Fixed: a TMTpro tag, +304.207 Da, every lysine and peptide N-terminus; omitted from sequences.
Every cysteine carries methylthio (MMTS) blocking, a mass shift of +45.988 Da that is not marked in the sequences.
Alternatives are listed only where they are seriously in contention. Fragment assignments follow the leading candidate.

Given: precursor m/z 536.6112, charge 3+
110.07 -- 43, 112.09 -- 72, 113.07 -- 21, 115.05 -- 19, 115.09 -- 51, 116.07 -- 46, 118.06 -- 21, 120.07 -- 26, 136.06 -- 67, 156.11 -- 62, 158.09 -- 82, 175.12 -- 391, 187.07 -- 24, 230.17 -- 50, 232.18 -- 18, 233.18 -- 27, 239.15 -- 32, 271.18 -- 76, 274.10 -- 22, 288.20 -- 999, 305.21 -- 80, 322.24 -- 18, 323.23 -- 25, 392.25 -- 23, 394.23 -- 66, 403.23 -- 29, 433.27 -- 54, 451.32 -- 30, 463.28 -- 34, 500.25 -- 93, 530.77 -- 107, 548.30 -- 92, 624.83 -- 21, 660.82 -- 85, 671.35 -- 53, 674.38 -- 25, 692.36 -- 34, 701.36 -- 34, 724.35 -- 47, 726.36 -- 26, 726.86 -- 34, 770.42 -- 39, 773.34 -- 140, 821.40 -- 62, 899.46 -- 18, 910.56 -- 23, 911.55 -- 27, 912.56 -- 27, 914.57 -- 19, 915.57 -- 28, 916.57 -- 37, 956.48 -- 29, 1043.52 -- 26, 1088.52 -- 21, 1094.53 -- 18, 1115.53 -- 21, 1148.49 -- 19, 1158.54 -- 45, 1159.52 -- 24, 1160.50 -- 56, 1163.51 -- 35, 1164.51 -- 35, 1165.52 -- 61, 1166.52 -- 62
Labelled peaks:
175.12 → y1 +R
288.20 → y2 +L
403.23 → y3 +D
394.23 → y6²⁺ +VRE
530.77 → y9²⁺ +SGE
433.27 → b1 +Q
548.30 → b2 +D
692.36 → b4 +SG
821.40 → b5 +E
660.82 → b9²⁺
158.09 → y1-NH3
271.18 → y2-NH3
671.35 → y5-NH3
770.42 → y6-NH3
899.46 → y7-NH3
956.48 → y8-NH3
1043.52 → y9-NH3
1158.54 → y10-NH3
187.07 → GE internal
274.10 → SGE internal
500.25 → VRED internal
112.09 → Imm-R-NH3
305.21 → cleaved tag
Assignment: QDSGEVREDLR (very high, 99%)
Modified residues: only the fixed ones
Elemental formula: C59[13C]7H111N19[15N]2O25
Precursor error: -7.3 ppm
Backbone bonds with an ion: 7 of 10
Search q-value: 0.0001
Protein match: Eukaryotic translation initiation factor 5A-1 (EIF5A, P63241)
Residues: 103-113
Precursor neutral mass: 1606.812 Da
Stretches of unproven order: S3-G4, V6-E8

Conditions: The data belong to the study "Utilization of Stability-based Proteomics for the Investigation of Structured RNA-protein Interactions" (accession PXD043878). Organism(s): Homo sapiens. The sample: strain: LNCaP; material: nuclear lysate. The enzyme used for digestion was trypsin. Instrument used: Orbitrap Exploris 480. Fragmentation used: HCD.